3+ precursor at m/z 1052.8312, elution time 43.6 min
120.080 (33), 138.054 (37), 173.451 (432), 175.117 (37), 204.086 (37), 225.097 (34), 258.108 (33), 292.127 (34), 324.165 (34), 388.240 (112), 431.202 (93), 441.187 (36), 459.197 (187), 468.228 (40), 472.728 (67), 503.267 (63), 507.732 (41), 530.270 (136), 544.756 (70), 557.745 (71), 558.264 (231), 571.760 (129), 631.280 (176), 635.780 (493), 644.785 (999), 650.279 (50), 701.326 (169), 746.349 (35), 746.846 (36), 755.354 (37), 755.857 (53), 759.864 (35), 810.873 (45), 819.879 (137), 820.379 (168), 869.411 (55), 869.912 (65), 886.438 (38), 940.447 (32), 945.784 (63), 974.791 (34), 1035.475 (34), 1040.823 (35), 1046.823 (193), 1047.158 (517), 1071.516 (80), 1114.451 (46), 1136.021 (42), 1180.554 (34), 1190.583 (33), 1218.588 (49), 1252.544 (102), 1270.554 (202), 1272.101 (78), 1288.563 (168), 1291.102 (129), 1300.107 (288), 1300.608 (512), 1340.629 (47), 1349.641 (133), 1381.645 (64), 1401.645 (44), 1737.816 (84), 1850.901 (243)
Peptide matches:
#1 FSSHVGGTLGQFYQEVLW(diox)GSPAASDDGRR, 0.90
Modified residues: dioxidation on W18 | Formula: C138H202N40O46 | Explained intensity: 74% | Taxon: Homo sapiens | Observed mass: 3155.472 Da | Order taken from the database: F1-S2, G6-L9, G10-Q11, G19-S20, P21-D25, G27-R28
Labelled peaks:
y1: 175.12
y3: 388.24
y4: 503.27
y9^2: 472.73
y11^2: 544.76
y14^2: 759.86
y20^2: 1136.02
y24^2: 1300.11
y25^2: 1349.64
y26^3: 945.78
y27^3: 974.79
b4: 459.20
b5: 558.26
b9: 886.44
b11: 1071.52
b12: 1218.59
b13: 1381.65
b14^2: 755.35
b15^2: 819.88
b16: 1737.82
b16^2: 869.41
b17: 1850.90
y10-NH3^2: 507.73
y12-H2O: 1288.56
y12-H2O^2: 644.79
y13-H2O: 1401.65
y13-H2O^2: 701.33
y24-H2O^2: 1291.10
y25-H2O^2: 1340.63
b4-H2O: 441.19
b14-H2O^2: 746.35
b14-NH3^2: 746.85
b15-H2O^2: 810.87
a4: 431.20
a5: 530.27
a12: 1190.58
prec-H2O^3: 1046.82
prec-NH3^3: 1047.16
internal-SH: 225.10
internal-QE: 258.11
internal-YQ: 292.13
internal-SHV: 324.17
F immonium: 120.08
b14^2 iso1: 755.86
b15^2 iso1: 820.38
b16^2 iso1: 869.91
y24^2 iso1: 1300.61

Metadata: Development of LUX-MS, a light-triggered singlet oxygen generator proximity-labelling method for mapping cell surface protein interactions. These runs are the in vitro calibration experiment: SOG-coupled human transferrin was illuminated or kept in the dark, with or without biocytin-hydrazide, to find the light-induced amino acid modifications and their capture by hydrazide. Sample details: organism: Homo sapiens; material: purified holo-transferrin coupled to thiorhodamine singlet oxygen generator; biocytin-hydrazide: none; method: nanoLC reversed phase C18, Orbitrap Fusion Lumos, data-dependent acquisition. The protease used was trypsin. The spectra were recorded with HCD fragmentation.